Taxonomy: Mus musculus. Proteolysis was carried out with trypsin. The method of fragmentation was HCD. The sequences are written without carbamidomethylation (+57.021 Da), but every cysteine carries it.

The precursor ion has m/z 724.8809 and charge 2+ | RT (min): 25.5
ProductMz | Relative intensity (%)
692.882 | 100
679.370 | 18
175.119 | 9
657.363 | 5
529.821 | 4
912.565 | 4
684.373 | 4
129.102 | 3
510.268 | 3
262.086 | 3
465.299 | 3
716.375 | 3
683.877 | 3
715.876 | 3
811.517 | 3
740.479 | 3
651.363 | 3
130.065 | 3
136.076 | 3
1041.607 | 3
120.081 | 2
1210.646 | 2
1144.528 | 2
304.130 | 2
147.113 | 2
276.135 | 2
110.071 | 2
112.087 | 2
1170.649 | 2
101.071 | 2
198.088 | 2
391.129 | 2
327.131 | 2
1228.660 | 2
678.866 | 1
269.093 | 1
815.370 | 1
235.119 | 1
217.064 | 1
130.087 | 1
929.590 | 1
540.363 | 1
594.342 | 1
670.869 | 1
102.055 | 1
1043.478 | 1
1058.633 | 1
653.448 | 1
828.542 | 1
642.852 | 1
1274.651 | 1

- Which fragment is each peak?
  {"imm(E)": 102.06, "imm(R-17)": 112.09, "y1": 175.12, "b2-64": 198.09, "b2": 262.09, "b3-64": 327.13, "b3": 391.13, "y8^2+": 465.30, "y9^2+": 529.82, "y4-17": 540.36, "y10^2+": 594.34, "y11-17^2+": 642.85, "y11^2+": 651.36, "y5-17": 653.45, "precursor-64^2+": 692.88, "precursor-18^2+": 715.88, "precursor-17^2+": 716.38, "y6-17": 740.48, "y7-17": 811.52, "y7": 828.54, "y8-17": 912.57, "y8": 929.59, "y9-17": 1041.61, "y9": 1058.63, "y10-17": 1170.65, "b11-64": 1210.65, "b11": 1274.65}

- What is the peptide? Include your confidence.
  M[Oxidation]NEETASLLLRR - 99%

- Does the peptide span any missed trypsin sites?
  1 (after R11).

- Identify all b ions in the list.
  b2, b3 and b11.

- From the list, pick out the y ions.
  y1, y7, y8, y9, y10 and y11.

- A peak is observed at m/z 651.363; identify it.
  The peak at m/z 651.363 comes from y11^2+, that is, the last 11 residues (NEETASLLLRR), charge 2+.